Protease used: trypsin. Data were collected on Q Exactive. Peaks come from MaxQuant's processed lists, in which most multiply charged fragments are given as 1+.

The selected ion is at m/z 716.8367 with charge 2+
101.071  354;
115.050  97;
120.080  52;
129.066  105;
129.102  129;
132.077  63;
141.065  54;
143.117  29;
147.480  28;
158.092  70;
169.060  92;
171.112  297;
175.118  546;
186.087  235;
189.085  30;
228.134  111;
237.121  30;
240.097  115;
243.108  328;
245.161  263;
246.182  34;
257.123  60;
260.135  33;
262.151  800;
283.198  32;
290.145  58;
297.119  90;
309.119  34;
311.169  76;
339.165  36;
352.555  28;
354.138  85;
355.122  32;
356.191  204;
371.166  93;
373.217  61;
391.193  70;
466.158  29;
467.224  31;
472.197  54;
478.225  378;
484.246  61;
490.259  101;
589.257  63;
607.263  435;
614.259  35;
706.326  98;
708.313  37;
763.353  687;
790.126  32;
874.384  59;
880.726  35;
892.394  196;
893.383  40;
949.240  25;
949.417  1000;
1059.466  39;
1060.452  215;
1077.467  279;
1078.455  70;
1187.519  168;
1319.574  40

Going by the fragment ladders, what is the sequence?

Precursor record: m/z 716.8367 | charge 2+ | neutral mass 1431.659 Da.

Series: y; read from: C-terminus; start: water plus a proton (19.018):
y1 175.118: +156.100 = R
y2 290.145: +115.027 = D
y3 391.193: +101.048 = T
y4 478.225: +87.032 = S
y5 607.263: +129.038 = E
y6 706.326: +99.063 = V
y7 763.353: +57.027 = G
y8 892.394: +129.041 = E
y9 949.417: +57.023 = G
y10 1077.467: +128.050 = Q
y ion 1319.574: +242.107 = a gap that may be E + L/I, or N + Q (this step gives no order)
End of the y ladder to MH+: 113.09 = L/I

b ladder from the N-terminus, baseline proton = 1.007:
b2 171.112: +170.105 = a gap that may be A + V, or G + L/I (this step gives no order)
b3 228.134: +57.022 = G
b4 356.191: +128.057 = Q
b5 484.246: +128.055 = Q

Across the two ladders, b 171.112 to the complement of y 1319.574: 57.01 = G

The peptide comes out as IGGQQGEGVESTDR, calculated mass 1431.659 Da. The masses do not tell L from I, so that choice is not read from the ladders.

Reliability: 0.99
Matched peaks: 101.071 immonium Q, 115.050 int. GG, 143.117 a2+, 158.092 y1-NH3+, 171.112 b2+, 175.118 y1+, 186.087 int. GQ, 189.085 int. ST, 228.134 b3+, 243.108 int. GGQ, 257.123 int. QQ, 290.145 y2+, 339.165 b4-NH3+, 356.191 b4+, 371.166 int. GGQQ, 391.193 y3+, 467.224 b5-NH3+, 478.225 y4+, 484.246 b5+, 589.257 y5-H2O+, 607.263 y5+, 706.326 y6+, 708.313 prec-NH3++, 763.353 y7+, 874.384 y8-H2O+, 892.394 y8+, 949.417 y9+, 1059.466 y10-H2O+, 1060.452 y10-NH3+, 1077.467 y10+, 1187.519 y11-H2O+, 1319.574 y13+